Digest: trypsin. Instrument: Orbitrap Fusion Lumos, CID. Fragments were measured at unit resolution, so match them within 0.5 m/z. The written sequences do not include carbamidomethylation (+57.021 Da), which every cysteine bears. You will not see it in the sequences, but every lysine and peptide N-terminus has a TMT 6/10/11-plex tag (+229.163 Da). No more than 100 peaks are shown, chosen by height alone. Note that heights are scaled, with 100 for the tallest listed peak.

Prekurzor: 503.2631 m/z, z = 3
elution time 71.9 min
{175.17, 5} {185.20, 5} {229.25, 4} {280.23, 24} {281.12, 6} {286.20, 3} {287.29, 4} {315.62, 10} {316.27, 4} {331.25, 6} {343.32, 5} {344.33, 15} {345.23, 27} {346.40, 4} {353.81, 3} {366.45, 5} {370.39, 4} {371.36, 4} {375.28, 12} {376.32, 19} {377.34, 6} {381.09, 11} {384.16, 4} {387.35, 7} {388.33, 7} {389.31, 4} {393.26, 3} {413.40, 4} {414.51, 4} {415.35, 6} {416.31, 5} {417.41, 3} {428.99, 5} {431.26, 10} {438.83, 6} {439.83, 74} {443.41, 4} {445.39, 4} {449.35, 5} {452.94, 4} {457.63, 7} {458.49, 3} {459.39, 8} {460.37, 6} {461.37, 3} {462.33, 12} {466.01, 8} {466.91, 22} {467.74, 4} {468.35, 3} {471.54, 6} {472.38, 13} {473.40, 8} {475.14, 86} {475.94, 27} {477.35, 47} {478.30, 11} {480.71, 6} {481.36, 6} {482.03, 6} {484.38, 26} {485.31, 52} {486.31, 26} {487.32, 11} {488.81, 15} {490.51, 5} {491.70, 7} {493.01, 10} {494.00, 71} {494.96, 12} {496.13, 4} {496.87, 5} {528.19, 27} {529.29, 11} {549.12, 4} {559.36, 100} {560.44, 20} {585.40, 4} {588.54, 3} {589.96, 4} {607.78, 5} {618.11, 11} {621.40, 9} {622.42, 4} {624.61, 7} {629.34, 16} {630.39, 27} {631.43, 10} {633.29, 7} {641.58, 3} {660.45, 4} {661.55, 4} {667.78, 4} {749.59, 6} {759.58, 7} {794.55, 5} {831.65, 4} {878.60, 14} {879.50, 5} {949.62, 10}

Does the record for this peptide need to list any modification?
None.

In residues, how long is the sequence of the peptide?
The peptide has 10 residues.

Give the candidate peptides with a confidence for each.
1) YLDQEAPWTR (high)

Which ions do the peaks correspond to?
- y1, 175.17
- y3, 462.33
- y4, 559.36
- y4^2, 280.23
- y5, 630.39
- y5^2, 315.62
- y6, 759.58
- b1, 393.26
- b3, 621.40
- b4, 749.59
- b5, 878.60
- b5^2, 439.83
- b6, 949.62
- b6^2, 475.14
- y8-H2O^2, 493.01
- y4 iso1, 560.44
- b3 iso1, 622.42
- y5 iso1, 631.43
- b5 iso1, 879.50

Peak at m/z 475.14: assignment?
m/z 475.14 is identified as b6^2, representing the first 6 residues (YLDQEA), charge 2+.

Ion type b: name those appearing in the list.
b1, b3, b4, b5 and b6.

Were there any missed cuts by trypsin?
No missed cleavages.